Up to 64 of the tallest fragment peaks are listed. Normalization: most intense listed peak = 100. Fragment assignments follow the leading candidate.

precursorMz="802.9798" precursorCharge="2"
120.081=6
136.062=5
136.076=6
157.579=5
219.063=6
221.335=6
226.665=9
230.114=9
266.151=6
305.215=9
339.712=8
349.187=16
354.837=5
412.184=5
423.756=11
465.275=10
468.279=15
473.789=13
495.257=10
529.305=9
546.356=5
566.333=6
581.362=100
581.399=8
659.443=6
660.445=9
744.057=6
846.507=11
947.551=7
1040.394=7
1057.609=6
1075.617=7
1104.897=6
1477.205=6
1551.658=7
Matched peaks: 136.076: imm Y; 230.114: int. TQ; 266.151: int. PPA; 305.215: whole tag; 468.279: b1+; 495.257: int. PPATQ; 581.362: b2+; 846.507: b5+; 947.551: b6+; 1057.609: b7-H2O+; 1075.617: b7+
Sequence: (+304.21)-YLPPATQVVLIS
Confidence: 80%
Other possibilities: something unlisted, 20%
Observed mass: 1603.945 Da

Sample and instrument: The specimen is from Homo sapiens. Conditions of this sample: strain: LNCaP; material: nuclear lysate. The protein sample was treated with trypsin for digestion. Data were collected with HCD fragmentation on Orbitrap Exploris 480.